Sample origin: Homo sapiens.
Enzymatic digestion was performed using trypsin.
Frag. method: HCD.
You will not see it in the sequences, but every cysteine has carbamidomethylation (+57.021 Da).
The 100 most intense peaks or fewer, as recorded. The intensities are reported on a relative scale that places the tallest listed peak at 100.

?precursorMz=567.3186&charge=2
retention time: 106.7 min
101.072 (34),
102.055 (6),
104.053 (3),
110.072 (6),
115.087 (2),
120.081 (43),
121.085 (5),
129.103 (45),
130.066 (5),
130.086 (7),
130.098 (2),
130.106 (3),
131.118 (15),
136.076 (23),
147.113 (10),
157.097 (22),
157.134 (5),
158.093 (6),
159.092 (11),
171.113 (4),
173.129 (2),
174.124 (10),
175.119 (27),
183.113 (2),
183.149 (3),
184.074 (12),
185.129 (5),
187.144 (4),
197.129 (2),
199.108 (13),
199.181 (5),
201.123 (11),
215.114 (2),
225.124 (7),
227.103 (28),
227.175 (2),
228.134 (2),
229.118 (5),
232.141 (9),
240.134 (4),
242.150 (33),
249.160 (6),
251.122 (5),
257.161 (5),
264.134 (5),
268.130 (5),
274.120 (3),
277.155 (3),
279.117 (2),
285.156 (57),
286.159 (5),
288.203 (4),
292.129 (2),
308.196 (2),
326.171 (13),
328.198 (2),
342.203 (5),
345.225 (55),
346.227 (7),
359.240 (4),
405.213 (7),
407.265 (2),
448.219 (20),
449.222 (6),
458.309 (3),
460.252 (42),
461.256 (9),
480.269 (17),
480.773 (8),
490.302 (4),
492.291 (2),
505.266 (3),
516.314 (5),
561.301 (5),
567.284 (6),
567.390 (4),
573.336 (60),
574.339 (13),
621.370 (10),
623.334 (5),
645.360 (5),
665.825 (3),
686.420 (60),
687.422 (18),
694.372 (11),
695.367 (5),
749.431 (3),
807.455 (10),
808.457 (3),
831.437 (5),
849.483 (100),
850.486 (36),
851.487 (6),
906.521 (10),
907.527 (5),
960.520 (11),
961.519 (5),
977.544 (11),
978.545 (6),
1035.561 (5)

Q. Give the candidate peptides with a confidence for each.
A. [Carbamyl]-LQYLIDLGR
Estimated probability: 0.99

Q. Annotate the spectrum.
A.
y(1)	175.119
y(2)	232.141
y(3)	345.225
y(4)	460.252
y(5)	573.336
y(6)	686.420
y(7)	849.483
y(8)	977.544
b(1)	157.097
b(2)	285.156
b(3)	448.219
b(4)	561.301
y(1)-NH3	158.093
y(2)-NH3	215.114
y(3)-NH3	328.198
y(8)-NH3	960.520
y(8)-H2O²⁺	480.269
b(2)-NH3	268.130
a(1)	129.103
a(2)	257.161
int(LG)	171.113
int(LI-CO)	199.181
int(ID-CO)	201.123
int(LI)	227.175
int(ID)	229.118
int(YL-CO)	249.160
int(QY-CO)	264.134
int(YL)	277.155
int(QY)	292.129
int(LID)	342.203
int(QYL)	405.213
int(YLID)	505.266
imm Q	101.072
imm Y	136.076
b(2) isotope	286.159
y(3) isotope	346.227
b(3) isotope	449.222
y(4) isotope	461.256
y(8)-H2O²⁺ isotope	480.773
y(5) isotope	574.339
y(6) isotope	687.422
y(7) isotope	850.486
y(7) 2nd isotope	851.487
y(8)-NH3 isotope	961.519
y(8) isotope	978.545
Likely interfering peptide: LAPPLVTLLSGEPEVQYVALR (4+), giving b(2) 185.129, y(2) 288.203, y(3) 359.240, y(4) 458.309, y(5) 621.370, y(6) 749.431